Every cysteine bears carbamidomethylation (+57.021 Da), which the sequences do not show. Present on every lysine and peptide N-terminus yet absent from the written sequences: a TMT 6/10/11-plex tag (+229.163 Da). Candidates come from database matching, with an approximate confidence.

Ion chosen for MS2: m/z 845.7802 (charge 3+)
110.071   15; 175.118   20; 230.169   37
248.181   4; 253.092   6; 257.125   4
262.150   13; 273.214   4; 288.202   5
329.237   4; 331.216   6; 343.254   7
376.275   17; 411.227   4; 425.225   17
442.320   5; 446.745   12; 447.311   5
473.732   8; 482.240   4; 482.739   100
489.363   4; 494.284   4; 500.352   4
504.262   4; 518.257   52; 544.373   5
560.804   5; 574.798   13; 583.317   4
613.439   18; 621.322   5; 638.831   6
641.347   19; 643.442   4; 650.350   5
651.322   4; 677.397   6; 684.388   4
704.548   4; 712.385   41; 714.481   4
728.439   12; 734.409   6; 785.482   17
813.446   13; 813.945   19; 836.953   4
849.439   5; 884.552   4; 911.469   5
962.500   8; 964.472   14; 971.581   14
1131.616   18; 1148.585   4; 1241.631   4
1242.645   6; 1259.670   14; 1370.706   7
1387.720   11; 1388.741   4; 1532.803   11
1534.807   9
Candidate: TYFAHDALQQCSVGDIVLLR
Confidence: 0.99
Close rivals: none close
Elemental formula: C110[13C]4H180N29[15N]O33S
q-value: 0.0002
Species: Mus musculus
Neutral mass: 2534.319 Da
Fragment assignments:
110.071   15 [imm H]; 175.118   20 [y1]; 230.169   37 [intact tag]
248.181   4 [none]; 253.092   6 [int. HD]; 257.125   4 [int. QQ]
262.150   13 [none]; 273.214   4 [none]; 288.202   5 [y2]
329.237   4 [none]; 331.216   6 [b1]; 343.254   7 [none]
376.275   17 [none]; 411.227   4 [none]; 425.225   17 [b5²⁺]
442.320   5 [none]; 446.745   12 [none]; 447.311   5 [none]
473.732   8 [b6-H2O²⁺]; 482.240   4 [none]; 482.739   100 [b6²⁺]
489.363   4 [none]; 494.284   4 [b2]; 500.352   4 [y4]
504.262   4 [none]; 518.257   52 [b7²⁺]; 544.373   5 [none]
560.804   5 [none]; 574.798   13 [b8²⁺]; 583.317   4 [none]
613.439   18 [y5]; 621.322   5 [none]; 638.831   6 [b9²⁺]
641.347   19 [b3]; 643.442   4 [none]; 650.350   5 [none]
651.322   4 [none]; 677.397   6 [none]; 684.388   4 [a4]
704.548   4 [none]; 712.385   41 [b4]; 714.481   4 [none]
728.439   12 [none]; 734.409   6 [none]; 785.482   17 [y7]
813.446   13 [none]; 813.945   19 [none]; 836.953   4 [none]
849.439   5 [b5]; 884.552   4 [y8]; 911.469   5 [none]
962.500   8 [none]; 964.472   14 [b6]; 971.581   14 [y9]
1131.616   18 [y10]; 1148.585   4 [b8]; 1241.631   4 [none]
1242.645   6 [y11-NH3]; 1259.670   14 [y11]; 1370.706   7 [y12-NH3]
1387.720   11 [y12]; 1388.741   4 [none]; 1532.803   11 [none]
1534.807   9 [none]

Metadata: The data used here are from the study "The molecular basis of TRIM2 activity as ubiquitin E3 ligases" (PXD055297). Species listed for the study: Homo sapiens and Mus musculus. Recorded for this sample: method: TMT isobaric labelling, high pH reversed-phase fractionation, nanoLC-MS/MS DDA; fraction: fraction 3. The digest was prepared with trypsin. Fragmentation mode: HCD.